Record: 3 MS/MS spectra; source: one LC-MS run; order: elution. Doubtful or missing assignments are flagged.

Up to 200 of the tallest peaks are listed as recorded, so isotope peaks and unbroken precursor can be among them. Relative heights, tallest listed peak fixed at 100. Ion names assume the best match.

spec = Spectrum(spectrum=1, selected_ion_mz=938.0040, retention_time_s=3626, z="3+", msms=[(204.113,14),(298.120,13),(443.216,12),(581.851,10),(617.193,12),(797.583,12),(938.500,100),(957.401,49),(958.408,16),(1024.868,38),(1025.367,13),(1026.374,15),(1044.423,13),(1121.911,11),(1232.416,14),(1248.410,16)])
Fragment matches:
- y3, 443.22
- y7, 957.40
- y8, 1044.42
- y17++, 1024.87
- y21++, 1248.41
- b2-NH3, 298.12
- y7 isotope, 958.41
- y17++ isotope, 1025.37
Call: WQC[Carbamidomethyl]DGDPDC[Carbamidomethyl]EDGSDESPEQC[Carbamidomethyl]HMR as its M+2 isotope, 60%

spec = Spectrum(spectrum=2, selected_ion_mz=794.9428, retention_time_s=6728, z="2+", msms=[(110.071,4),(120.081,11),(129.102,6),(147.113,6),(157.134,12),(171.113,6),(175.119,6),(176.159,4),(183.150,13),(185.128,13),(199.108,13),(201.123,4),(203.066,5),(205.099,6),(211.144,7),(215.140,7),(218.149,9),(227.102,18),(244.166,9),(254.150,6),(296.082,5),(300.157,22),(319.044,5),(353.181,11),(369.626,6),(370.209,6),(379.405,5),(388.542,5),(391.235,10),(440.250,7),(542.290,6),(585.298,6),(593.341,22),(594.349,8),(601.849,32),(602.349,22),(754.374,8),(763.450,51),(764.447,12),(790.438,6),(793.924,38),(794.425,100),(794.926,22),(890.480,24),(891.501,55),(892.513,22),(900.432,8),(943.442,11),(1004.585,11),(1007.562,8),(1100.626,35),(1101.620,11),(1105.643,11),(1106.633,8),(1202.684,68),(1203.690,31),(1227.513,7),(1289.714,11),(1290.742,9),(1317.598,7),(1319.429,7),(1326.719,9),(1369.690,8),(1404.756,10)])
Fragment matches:
- y1, 175.12
- y5, 593.34
- y7, 763.45
- y8, 891.50
- y9, 1004.59
- y10, 1105.64
- y11, 1202.68
- y11++, 601.85
- y12, 1289.71
- y13, 1404.76
- b2, 185.13
- b3, 300.16
- b6, 585.30
- b13-NH3, 1326.72
- a2, 157.13
- internal GL, 171.11
- internal PT, 199.11
- internal LS, 201.12
- internal DS, 203.07
- internal TL, 215.14
- internal PTLQ, 440.25
- imm(F), 120.08
- y5 isotope, 594.35
- y11++ isotope, 602.35
- y7 isotope, 764.45
- y11 isotope, 1203.69
Call: ALDSPTLQGLSFIAR, 99%
Calculated monoisotopic mass: 1587.8621 Da
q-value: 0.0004
Order taken from the database: A1-L2, G9-L10, S11-A14

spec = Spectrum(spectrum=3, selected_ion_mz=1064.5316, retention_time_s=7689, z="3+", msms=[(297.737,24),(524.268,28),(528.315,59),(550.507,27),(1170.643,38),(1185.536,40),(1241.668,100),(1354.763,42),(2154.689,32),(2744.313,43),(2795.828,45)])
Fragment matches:
- y5, 528.32
- y11, 1170.64
- y12, 1241.67
- y13, 1354.76
- b4, 524.27
- b10, 1185.54
Call: C[Carbamidomethyl]HIISQFNQGLYDC[Carbamidomethyl]VIATDAEILGPQVK as its M+2 isotope, 60%

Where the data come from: Source organism: Mus musculus. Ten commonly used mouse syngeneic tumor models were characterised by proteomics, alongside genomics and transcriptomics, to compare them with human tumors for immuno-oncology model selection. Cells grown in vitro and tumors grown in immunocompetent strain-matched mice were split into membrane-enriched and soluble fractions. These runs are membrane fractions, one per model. Sample details: strain: CT26; tumor type: colorectal cancer; extract: membrane-enriched fraction. The proteins had been digested by trypsin. Spectra were recorded on Q Exactive using HCD fragmentation.